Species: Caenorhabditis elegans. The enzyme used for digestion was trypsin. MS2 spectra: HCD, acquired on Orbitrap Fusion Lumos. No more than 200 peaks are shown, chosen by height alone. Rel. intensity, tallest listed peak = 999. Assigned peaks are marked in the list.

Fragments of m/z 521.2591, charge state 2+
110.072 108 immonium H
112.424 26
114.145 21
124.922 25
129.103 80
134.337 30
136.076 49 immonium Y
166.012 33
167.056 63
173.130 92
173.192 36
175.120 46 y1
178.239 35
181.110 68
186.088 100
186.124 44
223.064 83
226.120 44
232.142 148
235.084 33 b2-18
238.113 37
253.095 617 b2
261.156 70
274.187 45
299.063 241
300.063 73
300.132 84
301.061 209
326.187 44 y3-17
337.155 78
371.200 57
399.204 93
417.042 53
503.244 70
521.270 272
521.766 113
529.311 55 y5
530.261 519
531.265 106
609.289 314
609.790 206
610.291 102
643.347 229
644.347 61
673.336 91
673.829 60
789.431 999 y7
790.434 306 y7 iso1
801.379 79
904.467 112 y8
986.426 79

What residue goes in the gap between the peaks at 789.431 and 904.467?
That is a gap of 115.036, so it matches aspartate (D) (residue mass 115.027).

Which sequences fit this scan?
HDPYSVPAR (probable)

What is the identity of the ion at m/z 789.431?
m/z 789.431 is y7: the last 7 residues (PYSVPAR), charge 1+.

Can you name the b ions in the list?
b2.

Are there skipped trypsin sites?
Zero.